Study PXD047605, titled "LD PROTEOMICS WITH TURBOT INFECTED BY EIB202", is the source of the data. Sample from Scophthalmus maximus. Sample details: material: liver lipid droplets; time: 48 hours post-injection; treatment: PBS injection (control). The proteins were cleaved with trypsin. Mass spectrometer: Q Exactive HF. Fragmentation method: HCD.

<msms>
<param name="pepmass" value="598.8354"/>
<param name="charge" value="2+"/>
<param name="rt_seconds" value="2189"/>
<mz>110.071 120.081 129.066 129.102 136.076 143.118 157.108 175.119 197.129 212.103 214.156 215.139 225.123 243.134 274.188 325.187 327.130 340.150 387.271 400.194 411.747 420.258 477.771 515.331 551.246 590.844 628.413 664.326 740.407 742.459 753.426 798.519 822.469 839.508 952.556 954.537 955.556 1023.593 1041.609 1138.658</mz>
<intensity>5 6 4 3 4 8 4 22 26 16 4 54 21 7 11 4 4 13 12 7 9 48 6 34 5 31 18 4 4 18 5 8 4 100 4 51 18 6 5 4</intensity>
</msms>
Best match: EIDPNIQIVR, high, 99%
Formula: C52H89N15O17
Share of listed intensity explained: 75%
Bond coverage: 8 of 9
Cleavage: one end was not made by the enzyme
Order taken from the database: E1-I2
Fragment ions: 157.11 (y1-H2O) | 175.12 (y1) | 212.10 (PN internal) | 215.14 (a2) | 225.12 (b2-H2O) | 243.13 (b2) | 274.19 (y2) | 325.19 (PNI internal) | 327.13 (DPN internal) | 340.15 (b3-H2O) | 387.27 (y3) | 411.75 (y7-NH3^2+) | 420.26 (y7^2+) | 477.77 (y8^2+) | 515.33 (y4) | 551.25 (b5-H2O) | 628.41 (y5) | 664.33 (b6-H2O) | 742.46 (y6) | 839.51 (y7) | 954.54 (y8)